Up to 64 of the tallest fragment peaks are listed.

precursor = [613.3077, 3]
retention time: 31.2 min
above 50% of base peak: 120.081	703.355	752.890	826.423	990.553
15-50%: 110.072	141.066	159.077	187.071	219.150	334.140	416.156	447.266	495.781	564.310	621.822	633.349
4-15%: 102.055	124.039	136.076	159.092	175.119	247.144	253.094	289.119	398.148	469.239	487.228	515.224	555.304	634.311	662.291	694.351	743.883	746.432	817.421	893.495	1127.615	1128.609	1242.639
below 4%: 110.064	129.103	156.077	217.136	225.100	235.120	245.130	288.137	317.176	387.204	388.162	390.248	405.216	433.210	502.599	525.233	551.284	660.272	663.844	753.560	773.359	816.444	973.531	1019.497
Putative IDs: {"GEFVYDHPFLWGSKR": 0.99}
Mods: none
Calculated monoisotopic mass: 1836.8948 Da
Error: +3.5 ppm
Explained intensity: 89%
Backbone bonds with an ion: 12 of 14
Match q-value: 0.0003
Protein match: cytochrome-c oxidase (Celly_2050, F0RE97)
Organism: Cellulophaga lytica
Cleavage: one end was not made by the enzyme
Ions assigned: 175.119 [y1], 390.248 [y3], 447.266 [y4], 633.349 [y5], 317.176 [y5^2], 746.432 [y6], 893.495 [y7], 990.553 [y8], 495.781 [y8^2], 1127.615 [y9], 564.310 [y9^2], 1242.639 [y10], 621.822 [y10^2], 703.355 [y11^2], 752.890 [y12^2], 826.423 [y13^2], 551.284 [y13^3], 187.071 [b2], 334.140 [b3], 433.210 [b4], 973.531 [y8-NH3], 555.304 [y9-H2O^2], 694.351 [y11-H2O^2], 743.883 [y12-H2O^2], 817.421 [y13-H2O^2], 159.077 [a2], 405.216 [a4], 217.136 [int. PF-CO], 219.150 [int. FV-CO], 225.100 [int. DH-CO], 235.120 [int. HP], 245.130 [int. PF], 247.144 [int. FV], 253.094 [int. DH], 416.156 [int. YDH], 515.224 [int. VYDH], 525.233 [int. FVYD], 102.055 [immonium E], 110.072 [immonium H], 120.081 [immonium F], 136.076 [immonium Y], 159.092 [immonium W], 1128.609 [y9+i]

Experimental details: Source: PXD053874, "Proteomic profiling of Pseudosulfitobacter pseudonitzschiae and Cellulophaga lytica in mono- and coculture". Organisms in this study: Cellulophaga lytica and Pseudosulfitobacter pseudonitzschiae. Sample details: material: cells from agar colonies; medium: RMAR agar (1.2% agar). The protein sample was treated with trypsin for digestion. Fragment spectra were generated by HCD and measured on Orbitrap Exploris 480.